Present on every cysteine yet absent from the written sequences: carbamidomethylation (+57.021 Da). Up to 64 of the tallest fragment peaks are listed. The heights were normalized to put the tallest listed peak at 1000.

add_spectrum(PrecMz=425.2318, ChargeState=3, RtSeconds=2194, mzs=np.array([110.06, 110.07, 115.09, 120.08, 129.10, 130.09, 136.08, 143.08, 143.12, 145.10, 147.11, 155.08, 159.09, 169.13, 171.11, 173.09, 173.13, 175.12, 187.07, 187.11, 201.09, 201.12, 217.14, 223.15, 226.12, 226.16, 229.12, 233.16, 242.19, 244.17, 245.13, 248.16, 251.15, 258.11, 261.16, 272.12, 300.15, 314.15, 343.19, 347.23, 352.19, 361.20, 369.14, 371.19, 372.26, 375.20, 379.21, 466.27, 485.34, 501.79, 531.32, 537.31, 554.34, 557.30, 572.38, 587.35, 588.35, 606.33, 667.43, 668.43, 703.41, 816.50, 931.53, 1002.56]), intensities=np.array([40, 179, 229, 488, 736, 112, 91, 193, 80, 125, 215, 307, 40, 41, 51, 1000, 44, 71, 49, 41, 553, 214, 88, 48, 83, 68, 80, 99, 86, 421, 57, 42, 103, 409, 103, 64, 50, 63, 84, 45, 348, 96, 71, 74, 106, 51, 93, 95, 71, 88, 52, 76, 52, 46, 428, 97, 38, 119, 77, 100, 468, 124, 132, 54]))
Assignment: AEAADLMSLKPK
Estimated probability: 0.99
Formula: C55H96N14O18S
Calculated mass: 1272.6748 Da
Share of listed intensity explained: 65%
Source protein: Peroxiredoxin-like 2A (Prxl2a, Q9CYH2)
Taxon: Mus musculus
Observed mass: 1272.674 Da
Identified fragments: 147.11 y1 | 244.17 y2 | 372.26 y3 | 485.34 y4 | 572.38 y5 | 703.41 y6 | 816.50 y7 | 931.53 y8 | 466.27 y8++ | 1002.56 y9 | 501.79 y9++ | 537.31 y10++ | 201.09 b2 | 272.12 b3 | 129.10 y1-H2O | 130.09 y1-NH3 | 226.16 y2-H2O | 173.09 a2 | 115.09 internal AA-CO | 143.08 internal AA | 173.13 internal SL-CO | 187.07 internal AD | 201.12 internal SL | 217.14 internal LM-CO | 229.12 internal DL | 242.19 internal LK | 245.13 internal LM | 258.11 internal AAD | 300.15 internal ADL | 371.19 internal AADL

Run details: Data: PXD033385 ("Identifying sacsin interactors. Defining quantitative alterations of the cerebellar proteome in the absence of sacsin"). The study's record names Homo sapiens and Mus musculus. Sample conditions: strain: C57BL/6; material: cerebellum; genotype: Sacs knockout; extract: whole tissue lysate (8 M urea); method: Orbitrap Exploris 480. Protease: trypsin. The method of fragmentation was HCD.